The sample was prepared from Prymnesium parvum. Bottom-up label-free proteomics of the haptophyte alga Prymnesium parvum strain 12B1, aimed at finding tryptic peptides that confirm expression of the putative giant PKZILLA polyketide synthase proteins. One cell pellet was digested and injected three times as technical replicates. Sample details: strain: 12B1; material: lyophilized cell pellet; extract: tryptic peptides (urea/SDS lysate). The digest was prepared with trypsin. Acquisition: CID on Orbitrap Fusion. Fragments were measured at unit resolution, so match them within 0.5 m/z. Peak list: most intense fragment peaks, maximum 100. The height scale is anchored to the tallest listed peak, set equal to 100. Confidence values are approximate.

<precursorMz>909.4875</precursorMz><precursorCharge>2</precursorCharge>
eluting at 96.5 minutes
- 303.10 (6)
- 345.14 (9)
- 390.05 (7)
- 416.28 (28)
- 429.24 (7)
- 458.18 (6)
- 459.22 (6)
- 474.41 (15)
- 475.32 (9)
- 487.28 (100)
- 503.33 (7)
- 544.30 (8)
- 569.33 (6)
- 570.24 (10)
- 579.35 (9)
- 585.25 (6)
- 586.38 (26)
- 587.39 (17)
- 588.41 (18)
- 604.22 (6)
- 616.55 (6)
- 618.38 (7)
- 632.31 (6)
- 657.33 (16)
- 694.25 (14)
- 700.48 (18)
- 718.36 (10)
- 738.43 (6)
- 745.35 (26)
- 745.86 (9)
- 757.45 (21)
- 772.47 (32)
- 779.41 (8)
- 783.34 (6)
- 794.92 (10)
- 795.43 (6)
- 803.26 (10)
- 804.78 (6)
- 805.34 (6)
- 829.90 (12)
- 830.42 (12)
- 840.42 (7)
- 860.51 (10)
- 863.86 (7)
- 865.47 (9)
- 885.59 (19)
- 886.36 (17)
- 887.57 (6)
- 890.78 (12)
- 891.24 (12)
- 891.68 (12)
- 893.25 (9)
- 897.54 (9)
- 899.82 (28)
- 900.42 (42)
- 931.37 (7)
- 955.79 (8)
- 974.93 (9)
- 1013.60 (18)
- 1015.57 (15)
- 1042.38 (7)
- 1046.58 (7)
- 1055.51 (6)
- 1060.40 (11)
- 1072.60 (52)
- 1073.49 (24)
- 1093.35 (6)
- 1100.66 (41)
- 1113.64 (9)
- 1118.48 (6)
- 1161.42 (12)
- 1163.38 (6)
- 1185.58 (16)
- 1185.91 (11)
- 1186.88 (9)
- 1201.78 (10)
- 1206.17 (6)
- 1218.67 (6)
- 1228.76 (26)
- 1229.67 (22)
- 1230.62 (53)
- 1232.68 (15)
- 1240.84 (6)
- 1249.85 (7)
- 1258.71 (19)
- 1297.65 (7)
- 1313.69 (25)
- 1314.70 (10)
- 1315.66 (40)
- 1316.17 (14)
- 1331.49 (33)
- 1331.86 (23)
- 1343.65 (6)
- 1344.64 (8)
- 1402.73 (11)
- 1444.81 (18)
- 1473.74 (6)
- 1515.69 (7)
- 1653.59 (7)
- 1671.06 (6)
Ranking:
  LFIEGGTSQLDAVALQR [high, 99%]
Modified residues: none; Elemental formula: C80H132N22O26; Error: -4.3 ppm; Intensity explained: 40%; Observed mass: 1816.960 Da
Peaks accounted for:
  303.10 y2
  416.28 y3
  487.28 y4
  586.38 y5
  657.33 y6
  772.47 y7
  885.59 y8
  1013.60 y9
  1100.66 y10
  1201.78 y11
  1258.71 y12
  1315.66 y13
  1444.81 y14
  779.41 y15^2+
  503.33 b4
  718.36 b7
  805.34 b8
  1046.58 b10
  1232.68 b12
  1331.86 b13
  1402.73 b14
  1515.69 b15
  569.33 y5-NH3
  1240.84 y12-H2O
  1297.65 y13-H2O
  700.48 b7-H2O
  1313.69 b13-H2O
  900.42 p-H2O^2+